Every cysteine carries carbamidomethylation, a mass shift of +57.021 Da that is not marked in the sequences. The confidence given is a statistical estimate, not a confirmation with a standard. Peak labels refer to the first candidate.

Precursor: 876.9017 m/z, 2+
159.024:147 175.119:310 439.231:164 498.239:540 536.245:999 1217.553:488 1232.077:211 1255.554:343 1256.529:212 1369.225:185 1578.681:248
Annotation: 175.119 = y1 +R, 498.239 = y4 +AHD, 1217.553 = y11, 536.245 = b4, 1255.554 = b11, 1578.681 = b14 +AHD
Candidate peptides: {"TYRN[+0.9840]ASVEFADAHDR": "60%"}

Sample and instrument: Sample source (organism): Caenorhabditis elegans. Sample details: material: whole worm lysate, RNA bait pulldown; time: gravid adult; medium: NGM plates with E. coli HB101. The proteins were cleaved with trypsin. Acquired on Q Exactive. The software merged each recognised isotope cluster into one peak at charge 1.